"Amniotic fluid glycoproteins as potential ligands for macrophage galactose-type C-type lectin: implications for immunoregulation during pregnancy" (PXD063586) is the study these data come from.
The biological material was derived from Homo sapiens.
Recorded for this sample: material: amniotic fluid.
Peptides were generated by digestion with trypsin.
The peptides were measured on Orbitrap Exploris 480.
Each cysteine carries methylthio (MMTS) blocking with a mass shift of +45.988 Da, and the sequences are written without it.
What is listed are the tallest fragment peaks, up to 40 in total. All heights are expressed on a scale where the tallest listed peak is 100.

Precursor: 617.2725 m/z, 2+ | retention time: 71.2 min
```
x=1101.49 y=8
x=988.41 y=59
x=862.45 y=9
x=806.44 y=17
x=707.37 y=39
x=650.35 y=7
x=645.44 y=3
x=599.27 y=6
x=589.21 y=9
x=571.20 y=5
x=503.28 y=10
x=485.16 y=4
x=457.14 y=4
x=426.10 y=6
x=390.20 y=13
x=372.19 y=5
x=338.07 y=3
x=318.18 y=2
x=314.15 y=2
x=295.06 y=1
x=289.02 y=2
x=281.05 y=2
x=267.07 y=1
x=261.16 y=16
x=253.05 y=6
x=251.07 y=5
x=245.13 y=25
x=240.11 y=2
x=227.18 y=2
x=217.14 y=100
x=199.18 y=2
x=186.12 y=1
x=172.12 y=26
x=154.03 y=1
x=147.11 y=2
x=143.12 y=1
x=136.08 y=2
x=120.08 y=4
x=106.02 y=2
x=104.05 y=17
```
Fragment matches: 147.11 y1 +K; 261.16 y3 +GG; 390.20 y4 +E; 503.28 y5 +L; 650.35 y6 +F; 707.37 y7 +G; 806.44 y8 +V; 186.12 y2-H2O; 372.19 y4-H2O; 318.18 int. GFL; 104.05 Imm-M; 120.08 Imm-F
Peptide matches:
1) MFCVGFLEGGK | good
Modifications: only the fixed ones | Molecular formula: C55H84N12O14S3 | Share of listed intensity explained: 30% | Bond coverage: 7 of 10 | Peptide ends: one end was not made by the enzyme | Order not fixed by the main ion series: M1-C3